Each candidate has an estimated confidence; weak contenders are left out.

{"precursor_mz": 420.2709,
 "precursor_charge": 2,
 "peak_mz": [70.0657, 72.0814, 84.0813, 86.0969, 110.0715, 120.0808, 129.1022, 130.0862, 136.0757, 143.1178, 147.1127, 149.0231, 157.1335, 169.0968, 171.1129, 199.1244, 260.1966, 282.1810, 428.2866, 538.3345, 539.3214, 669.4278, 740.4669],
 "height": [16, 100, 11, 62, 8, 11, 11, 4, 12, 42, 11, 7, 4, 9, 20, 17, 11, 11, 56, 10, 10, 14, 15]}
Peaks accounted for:
- 147.1127: y1
- 260.1966: y2
- 428.2866: y4
- 669.4278: y6
- 740.4669: y7
- 171.1129: b2
- 129.1022: y1-H2O
- 130.0862: y1-NH3
- 539.3214: y5-NH3
- 143.1178: a2
- 169.0968: internal PA
- 282.1810: internal PAL
- 70.0657: Imm-P
- 72.0814: Imm-V
- 84.0813: Imm-K-NH3
- 86.0969: Imm-L/I
Shortlist:
- VALQPALK, probability 99%
Calculated monoisotopic mass: 838.5276 Da | Precursor error: -0.5 ppm | Bonds covered: 5 of 7 | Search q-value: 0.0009 | Protein's organism: Rattus norvegicus

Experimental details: Material from Rattus norvegicus was analysed. Sample conditions: method: nanoLC-MS/MS, data-dependent acquisition, label-free. The protease here was trypsin.